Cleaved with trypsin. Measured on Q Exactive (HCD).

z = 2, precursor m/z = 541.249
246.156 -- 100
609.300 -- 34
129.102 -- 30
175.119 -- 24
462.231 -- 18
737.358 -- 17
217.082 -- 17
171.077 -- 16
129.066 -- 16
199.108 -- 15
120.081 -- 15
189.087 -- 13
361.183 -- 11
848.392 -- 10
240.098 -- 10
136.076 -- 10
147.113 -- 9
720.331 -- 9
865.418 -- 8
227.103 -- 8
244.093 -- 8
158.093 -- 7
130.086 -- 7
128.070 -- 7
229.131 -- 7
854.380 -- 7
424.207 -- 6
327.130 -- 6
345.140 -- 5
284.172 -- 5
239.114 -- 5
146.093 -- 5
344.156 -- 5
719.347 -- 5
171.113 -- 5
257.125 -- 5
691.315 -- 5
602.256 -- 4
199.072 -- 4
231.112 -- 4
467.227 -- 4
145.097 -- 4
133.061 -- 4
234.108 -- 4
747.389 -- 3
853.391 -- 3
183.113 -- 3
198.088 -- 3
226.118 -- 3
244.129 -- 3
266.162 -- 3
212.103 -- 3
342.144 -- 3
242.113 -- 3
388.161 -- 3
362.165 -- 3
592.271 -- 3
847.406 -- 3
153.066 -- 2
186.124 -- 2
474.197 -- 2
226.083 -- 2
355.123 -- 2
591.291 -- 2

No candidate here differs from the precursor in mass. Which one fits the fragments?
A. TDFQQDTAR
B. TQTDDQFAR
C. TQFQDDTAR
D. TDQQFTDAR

D
Matched b and y fragment ions: 5 for A, 2 for B, 3 for C and 9 for D.

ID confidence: 99%
Interpreted peaks:
- y2, 246.156
- y5, 609.300
- y1, 175.119
- y4, 462.231
- y6, 737.358
- b2, 217.082
- F immonium, 120.081
- a2, 189.087
- y3, 361.183
- y7-NH3, 848.392
- y6-NH3, 720.331
- y7, 865.418
- int. DQ, 244.093
- y1-NH3, 158.093
- y2-NH3, 229.131
- y7-H2O^2, 424.207
- b3-H2O, 327.130
- b3, 345.140
- y3-NH3, 344.156
- y6-H2O, 719.347
- int. QQ, 257.125
- b5-H2O, 602.256
- b2-H2O, 199.072
- y5-NH3, 592.271
- y7-H2O, 847.406
- y5-H2O, 591.291